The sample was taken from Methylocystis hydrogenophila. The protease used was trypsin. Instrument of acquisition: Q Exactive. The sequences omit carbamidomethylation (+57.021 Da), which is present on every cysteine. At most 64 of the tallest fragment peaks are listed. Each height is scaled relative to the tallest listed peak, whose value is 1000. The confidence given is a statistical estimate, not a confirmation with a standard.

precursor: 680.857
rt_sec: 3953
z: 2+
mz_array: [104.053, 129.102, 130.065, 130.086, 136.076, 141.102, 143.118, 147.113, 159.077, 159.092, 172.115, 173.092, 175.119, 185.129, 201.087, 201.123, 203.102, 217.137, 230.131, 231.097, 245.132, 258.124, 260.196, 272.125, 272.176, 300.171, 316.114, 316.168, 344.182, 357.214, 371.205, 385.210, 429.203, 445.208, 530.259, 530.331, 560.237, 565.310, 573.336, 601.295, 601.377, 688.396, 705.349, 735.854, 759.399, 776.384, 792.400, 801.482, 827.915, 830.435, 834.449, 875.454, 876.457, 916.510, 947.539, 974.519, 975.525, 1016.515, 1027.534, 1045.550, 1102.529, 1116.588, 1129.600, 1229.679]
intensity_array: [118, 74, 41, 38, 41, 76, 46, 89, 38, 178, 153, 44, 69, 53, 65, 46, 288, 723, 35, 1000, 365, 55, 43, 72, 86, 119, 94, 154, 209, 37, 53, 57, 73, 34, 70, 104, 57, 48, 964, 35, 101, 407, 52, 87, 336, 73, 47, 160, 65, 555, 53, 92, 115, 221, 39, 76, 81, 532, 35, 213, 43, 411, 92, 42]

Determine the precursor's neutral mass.
1359.699 Da, i.e. (m/z − 1.00728) × 2.

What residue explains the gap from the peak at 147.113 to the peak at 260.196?
The distance between the peaks is 113.083, which fits the residue mass of leucine or isoleucine (L/I), 113.084.

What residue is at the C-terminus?
Lysine (K).

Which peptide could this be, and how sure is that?
MLAEDISAGGGVLK - 99%

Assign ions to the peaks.
104.053 Imm-M
129.102 y1-18
130.086 y1-17
147.113 y1
217.137 a2
245.132 b2
260.196 y2
316.114 internal-AED
316.168 b3
445.208 b4
530.331 y6
560.237 b5
688.396 y8
801.482 y9
916.510 y10
1027.534 y11-18
1045.550 y11
1116.588 y12
1229.679 y13

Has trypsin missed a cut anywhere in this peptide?
None.

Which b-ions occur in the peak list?
b2, b3, b4 and b5.

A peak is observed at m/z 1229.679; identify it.
m/z 1229.679 represents y13, namely the last 13 residues (LAEDISAGGGVLK), charge 1+.